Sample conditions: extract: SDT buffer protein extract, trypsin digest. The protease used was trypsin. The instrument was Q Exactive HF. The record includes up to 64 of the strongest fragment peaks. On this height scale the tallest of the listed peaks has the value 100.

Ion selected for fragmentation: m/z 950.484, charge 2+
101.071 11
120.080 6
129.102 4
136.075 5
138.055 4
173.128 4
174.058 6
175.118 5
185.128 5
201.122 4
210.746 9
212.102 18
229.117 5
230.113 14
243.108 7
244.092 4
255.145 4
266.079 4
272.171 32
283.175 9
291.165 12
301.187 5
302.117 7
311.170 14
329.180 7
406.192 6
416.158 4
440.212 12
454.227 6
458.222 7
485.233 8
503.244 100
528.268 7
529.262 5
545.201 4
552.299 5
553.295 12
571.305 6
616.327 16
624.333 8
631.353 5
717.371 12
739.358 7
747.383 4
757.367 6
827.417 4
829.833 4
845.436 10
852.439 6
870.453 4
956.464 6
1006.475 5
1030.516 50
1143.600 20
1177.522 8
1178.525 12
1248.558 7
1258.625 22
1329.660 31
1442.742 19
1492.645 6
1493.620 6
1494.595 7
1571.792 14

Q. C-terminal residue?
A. That is lysine (K).

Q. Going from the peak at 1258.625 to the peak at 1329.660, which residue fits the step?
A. Observed 71.035, residue mass 71.037, matched to alanine (A).

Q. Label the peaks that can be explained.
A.
y_3	291.165
y_4	406.192
y_5	503.244
y_6	616.327
y_7	717.371
y_8	845.436
y_10	1030.516
y_11	1143.600
y_12	1258.625
y_13	1329.660
y_14	1442.742
y_15	1571.792
b_3	230.113
b_4	329.180
b_5	458.222
b_6	571.305
b_8	757.367
b_9	870.453
y_1-H2O	129.102
y_5-H2O	485.233
y_8-H2O	827.417
y_9-NH3	956.464
b_3-H2O	212.102
b_4-H2O	311.170
b_5-H2O	440.212
b_6-H2O	553.295
b_7-H2O	624.333
b_8-H2O	739.358
b_9-H2O	852.439
a_2	101.071
a_4	301.187
internal TV-CO	173.128
internal LA	185.128
internal TV	201.122
internal VE	229.117

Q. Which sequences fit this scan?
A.
#1 GATVELADIGQQTLPDGSK, 99%

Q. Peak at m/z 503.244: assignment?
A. Ion y_5 is the peak at m/z 503.244: the last 5 residues (PDGSK), charge 1+.